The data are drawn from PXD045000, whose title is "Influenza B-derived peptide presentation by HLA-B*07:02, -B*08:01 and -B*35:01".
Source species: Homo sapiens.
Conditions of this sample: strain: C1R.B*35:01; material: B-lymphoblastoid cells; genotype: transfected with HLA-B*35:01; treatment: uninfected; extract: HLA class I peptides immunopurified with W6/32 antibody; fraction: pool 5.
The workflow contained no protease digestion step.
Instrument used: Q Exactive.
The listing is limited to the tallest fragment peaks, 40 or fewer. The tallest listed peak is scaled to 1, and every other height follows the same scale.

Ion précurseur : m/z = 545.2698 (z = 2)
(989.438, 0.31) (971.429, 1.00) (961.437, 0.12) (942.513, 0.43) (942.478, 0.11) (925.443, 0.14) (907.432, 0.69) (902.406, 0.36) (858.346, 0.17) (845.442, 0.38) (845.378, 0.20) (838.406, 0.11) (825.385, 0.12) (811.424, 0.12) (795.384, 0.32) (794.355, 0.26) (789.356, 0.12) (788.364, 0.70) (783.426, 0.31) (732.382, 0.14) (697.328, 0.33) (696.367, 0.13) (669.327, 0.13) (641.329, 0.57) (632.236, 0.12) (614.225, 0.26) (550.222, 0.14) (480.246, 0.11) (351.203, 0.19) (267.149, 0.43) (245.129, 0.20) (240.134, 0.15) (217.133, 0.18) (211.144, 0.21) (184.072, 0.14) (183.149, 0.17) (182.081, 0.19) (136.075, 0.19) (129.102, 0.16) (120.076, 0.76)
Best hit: FFDSIEKGF
P(correct): 90%
Modifications: none | Chemical formula: C53H72N10O15 | Monoisotopic mass: 1088.5179 Da | Precursor error: +6.6 ppm | Share of listed intensity explained: 17% | Bond coverage: 3 of 8 | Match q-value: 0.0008 | From protein: DNA topoisomerase 2-binding protein 1 (TOPBP1, Q92547) | Residues: 267-275
Explained peaks: 907.432 = b8-NH3; 267.149 = a2; 795.384 = y7; 351.203 = y3; 925.443 = y8-NH3; 480.246 = y4